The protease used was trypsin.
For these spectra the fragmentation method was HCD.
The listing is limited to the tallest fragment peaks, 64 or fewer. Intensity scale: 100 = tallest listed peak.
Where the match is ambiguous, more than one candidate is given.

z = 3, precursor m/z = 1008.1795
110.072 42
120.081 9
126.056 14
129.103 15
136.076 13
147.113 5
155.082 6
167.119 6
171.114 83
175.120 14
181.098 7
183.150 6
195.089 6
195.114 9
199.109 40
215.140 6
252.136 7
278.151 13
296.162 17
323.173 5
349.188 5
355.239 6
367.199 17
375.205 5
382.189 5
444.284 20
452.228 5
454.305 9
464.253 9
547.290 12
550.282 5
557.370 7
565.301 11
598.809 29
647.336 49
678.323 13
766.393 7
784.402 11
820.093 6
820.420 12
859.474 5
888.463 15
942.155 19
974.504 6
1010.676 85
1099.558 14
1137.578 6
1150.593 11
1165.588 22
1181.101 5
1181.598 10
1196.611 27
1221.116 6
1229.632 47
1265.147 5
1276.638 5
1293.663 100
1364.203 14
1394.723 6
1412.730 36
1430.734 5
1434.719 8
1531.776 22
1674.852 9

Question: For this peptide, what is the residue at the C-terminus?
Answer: It is arginine (R).

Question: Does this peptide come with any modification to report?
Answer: No.

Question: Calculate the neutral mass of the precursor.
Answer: Multiplying (m/z − 1.00728) by 3 gives a neutral mass of 3021.517 Da.

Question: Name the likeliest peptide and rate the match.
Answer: TPPPTAPPGQLYQPFHPPPNPLPENYR
Conf.: 99%
Lower-ranked matches: none

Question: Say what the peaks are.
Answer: [(1293.663, "y11"), (171.114, "a2"), (647.336, "y11^2"), (1229.632, "y21^2"), (110.072, "imm(H)"), (199.109, "b2"), (1412.730, "y25^2"), (598.809, "y10^2"), (1196.611, "y10"), (942.155, "y25^3"), (367.199, "int PPTA"), (296.162, "b3"), (888.463, "y7"), (1364.203, "y24^2"), (175.120, "y1"), (1099.558, "y9"), (136.076, "imm(Y)"), (278.151, "b3-H2O"), (678.323, "y5"), (547.290, "b6-H2O"), (565.301, "b6"), (1181.598, "y20^2 13C"), (1674.852, "y14"), (120.081, "imm(F)"), (195.114, "int PP"), (464.253, "int PPPTA"), (181.098, "b2-H2O"), (252.136, "int PPG"), (1221.116, "y21-NH3^2"), (974.504, "y26^3"), (155.082, "int PG"), (167.119, "int PP-CO"), (323.173, "int APPG"), (1181.101, "y20^2"), (1430.734, "y12"), (382.189, "int PFH"), (452.228, "y3"), (1276.638, "y11-NH3"), (550.282, "y9^2"), (375.205, "b4-H2O"), (1265.147, "y22^2")]